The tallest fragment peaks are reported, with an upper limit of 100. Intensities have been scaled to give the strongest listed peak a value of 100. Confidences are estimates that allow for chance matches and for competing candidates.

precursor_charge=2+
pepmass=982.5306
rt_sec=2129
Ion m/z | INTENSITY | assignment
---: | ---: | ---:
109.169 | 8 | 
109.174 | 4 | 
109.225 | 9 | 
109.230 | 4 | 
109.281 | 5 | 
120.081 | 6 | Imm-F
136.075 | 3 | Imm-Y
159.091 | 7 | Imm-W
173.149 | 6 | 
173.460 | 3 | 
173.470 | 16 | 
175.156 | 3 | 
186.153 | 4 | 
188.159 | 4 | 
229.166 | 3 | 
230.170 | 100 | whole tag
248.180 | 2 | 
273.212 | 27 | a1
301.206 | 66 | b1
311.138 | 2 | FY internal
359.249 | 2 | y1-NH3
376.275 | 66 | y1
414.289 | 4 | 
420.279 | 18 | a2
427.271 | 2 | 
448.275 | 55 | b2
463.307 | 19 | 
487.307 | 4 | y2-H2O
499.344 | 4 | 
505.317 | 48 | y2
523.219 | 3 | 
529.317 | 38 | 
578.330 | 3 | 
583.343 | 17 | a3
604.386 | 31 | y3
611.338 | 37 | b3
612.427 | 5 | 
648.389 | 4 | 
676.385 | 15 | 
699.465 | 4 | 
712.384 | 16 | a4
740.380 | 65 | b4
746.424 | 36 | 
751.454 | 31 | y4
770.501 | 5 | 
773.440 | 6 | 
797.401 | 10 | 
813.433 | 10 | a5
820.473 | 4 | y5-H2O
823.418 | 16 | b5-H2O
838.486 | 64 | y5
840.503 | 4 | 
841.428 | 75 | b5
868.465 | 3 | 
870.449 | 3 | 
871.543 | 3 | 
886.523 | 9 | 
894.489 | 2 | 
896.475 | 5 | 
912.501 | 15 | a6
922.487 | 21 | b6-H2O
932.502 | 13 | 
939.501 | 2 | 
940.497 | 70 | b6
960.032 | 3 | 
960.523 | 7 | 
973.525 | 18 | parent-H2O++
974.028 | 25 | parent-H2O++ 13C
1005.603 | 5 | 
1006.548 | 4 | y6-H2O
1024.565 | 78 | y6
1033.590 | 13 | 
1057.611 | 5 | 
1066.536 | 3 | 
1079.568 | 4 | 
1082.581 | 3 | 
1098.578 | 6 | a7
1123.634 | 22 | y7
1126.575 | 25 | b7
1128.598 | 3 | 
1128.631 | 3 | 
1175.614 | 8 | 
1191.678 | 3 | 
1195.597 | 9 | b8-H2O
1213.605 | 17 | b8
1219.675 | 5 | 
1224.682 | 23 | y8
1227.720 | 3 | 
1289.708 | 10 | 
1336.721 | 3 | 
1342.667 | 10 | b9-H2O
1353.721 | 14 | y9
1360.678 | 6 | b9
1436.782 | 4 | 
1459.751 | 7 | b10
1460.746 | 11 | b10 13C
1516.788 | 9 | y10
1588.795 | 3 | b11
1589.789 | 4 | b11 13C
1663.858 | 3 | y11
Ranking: {"[TMT6plex]-AFYETVWSFVEK[TMT6plex]": 0.99}
Modifications: a TMT 6/10/11-plex tag on the N-terminus and a TMT 6/10/11-plex tag on K12
Chemical formula: C90[13C]8H140N16[15N]2O24
Explained intensity: 77%
Backbone bonds with an ion: 11 of 11
Neutral mass: 1963.047 Da
Stretches of unproven order: none

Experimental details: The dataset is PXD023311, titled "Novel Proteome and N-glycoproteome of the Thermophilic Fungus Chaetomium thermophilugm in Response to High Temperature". Sample origin: Thermochaetoides thermophila. Mycelium ground in liquid nitrogen, phenol extraction, trypsin digestion, TMT-10plex labelling, high-pH reversed-phase fractionation; HILIC glycopeptide enrichment with PNGase F deglycosylation; nanoLC-MS/MS data-dependent acquisition on Orbitrap. Experimental condition: strain: CGMCC 3.17990; material: mycelium; medium: CCM medium; time: 3 days growth; temperature: 30, 50 and 55 °C mixed in one TMT set; fraction: 15. The digestion used trypsin. MS/MS on Q Exactive Plus, fragmentation by HCD.